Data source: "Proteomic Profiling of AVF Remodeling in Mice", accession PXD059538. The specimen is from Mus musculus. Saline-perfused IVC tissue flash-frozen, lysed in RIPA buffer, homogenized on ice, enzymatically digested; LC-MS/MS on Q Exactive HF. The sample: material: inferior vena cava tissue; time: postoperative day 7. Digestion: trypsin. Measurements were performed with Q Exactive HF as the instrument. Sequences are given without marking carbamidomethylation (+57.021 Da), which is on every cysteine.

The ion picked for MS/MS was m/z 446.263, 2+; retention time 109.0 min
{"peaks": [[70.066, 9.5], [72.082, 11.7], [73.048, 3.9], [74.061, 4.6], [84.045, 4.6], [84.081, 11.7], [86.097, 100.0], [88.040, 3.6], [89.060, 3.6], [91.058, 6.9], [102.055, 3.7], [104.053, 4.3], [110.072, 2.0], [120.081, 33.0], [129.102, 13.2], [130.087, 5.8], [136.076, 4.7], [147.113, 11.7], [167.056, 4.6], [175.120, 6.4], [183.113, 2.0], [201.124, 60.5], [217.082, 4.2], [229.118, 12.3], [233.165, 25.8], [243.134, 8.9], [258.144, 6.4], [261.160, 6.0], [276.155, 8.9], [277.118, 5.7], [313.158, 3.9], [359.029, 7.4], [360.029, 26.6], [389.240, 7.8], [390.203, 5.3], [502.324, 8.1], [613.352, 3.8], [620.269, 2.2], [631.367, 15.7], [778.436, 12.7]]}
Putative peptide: LFELLEK
How sure: low, 50%
Not ruled out: IFEILEK - low, 50%
Leucine and isoleucine cannot be told apart here.
Ion assignments (best match):
- 84.045: imm E-H2O
- 84.081: imm K-NH3
- 86.097: imm L/I
- 102.055: imm E
- 120.081: imm F
- 129.102: y1-H2O
- 130.087: y1-NH3
- 147.113: y1
- 233.165: a2
- 243.134: internal EL
- 258.144: y2-H2O
- 261.160: b2
- 276.155: y2
- 277.118: internal FE
- 389.240: y3
- 390.203: b3
- 502.324: y4
- 613.352: y5-H2O
- 631.367: y5
- 778.436: y6